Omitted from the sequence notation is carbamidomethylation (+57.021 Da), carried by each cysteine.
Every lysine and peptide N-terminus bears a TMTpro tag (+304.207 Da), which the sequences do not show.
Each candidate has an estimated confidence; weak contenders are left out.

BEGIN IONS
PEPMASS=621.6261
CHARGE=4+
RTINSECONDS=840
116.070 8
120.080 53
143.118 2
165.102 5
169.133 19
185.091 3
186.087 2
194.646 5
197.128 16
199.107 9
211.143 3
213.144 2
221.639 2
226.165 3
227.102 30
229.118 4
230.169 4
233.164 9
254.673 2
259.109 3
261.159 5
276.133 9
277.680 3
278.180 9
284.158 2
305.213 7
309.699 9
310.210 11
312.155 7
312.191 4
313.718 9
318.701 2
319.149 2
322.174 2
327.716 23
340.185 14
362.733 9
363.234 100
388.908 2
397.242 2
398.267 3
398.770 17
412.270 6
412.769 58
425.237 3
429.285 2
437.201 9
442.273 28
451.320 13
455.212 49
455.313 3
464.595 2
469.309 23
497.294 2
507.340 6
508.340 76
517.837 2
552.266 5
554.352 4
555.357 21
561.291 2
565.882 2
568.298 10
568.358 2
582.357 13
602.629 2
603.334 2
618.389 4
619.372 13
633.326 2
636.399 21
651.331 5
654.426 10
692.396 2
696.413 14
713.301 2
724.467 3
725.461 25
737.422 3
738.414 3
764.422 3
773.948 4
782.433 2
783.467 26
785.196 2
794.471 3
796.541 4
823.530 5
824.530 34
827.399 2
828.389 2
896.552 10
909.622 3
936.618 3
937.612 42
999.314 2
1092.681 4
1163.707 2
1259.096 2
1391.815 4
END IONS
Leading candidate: HIVAVLPEIDPVLFQGK - confident, 99%
Mods: only the fixed ones
Error: -2.2 ppm
Matched intensity: 83%
Bonds covered: 14 of 16
Organism: Homo sapiens
Precursor neutral mass: 2482.475 Da
Ions assigned: y1 (451.32) | y1++ (226.17) | y2 (508.34) | y2++ (254.67) | y3 (636.40) | y3++ (318.70) | y4 (783.47) | y5 (896.55) | y7 (1092.68) | y11++ (773.95) | b1 (442.27) | b1++ (221.64) | b2 (555.36) | b2++ (278.18) | b3 (654.43) | b3++ (327.72) | b4 (725.46) | b4++ (363.23) | b5 (824.53) | b5++ (412.77) | b6 (937.61) | b6++ (469.31) | b7++ (517.84) | b8 (1163.71) | b8++ (582.36) | b10 (1391.82) | b10++ (696.41) | b12++ (794.47) | y3-H2O (618.39) | y3-NH3 (619.37) | a5 (796.54) | a6 (909.62) | int(PV-CO) (169.13) | int(QG) (186.09) | int(PV) (197.13) | int(PE-CO) (199.11) | int(LP) (211.14) | int(PE) (227.10) | int(ID) (229.12) | int(LF-CO) (233.16) | int(LF) (261.16) | int(FQ) (276.13) | int(VLP) (310.21) | int(DPV) (312.16) | int(LPE-H2O) (322.17) | int(LPE) (340.19) | int(IDPV) (425.24) | int(PEID) (455.21) | int(PEIDP) (552.27) | int(PEIDPV) (651.33) | imm F (120.08) | tag ion (305.21)

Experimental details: Biological source: Homo sapiens. Recorded for this sample: run type: fraction series; material: spinal cord tissue; extract: high-pH reversed-phase peptide fraction; fraction: 23. Proteins were proteolysed with trypsin. Precursors were fragmented using HCD; instrument: Orbitrap Astral.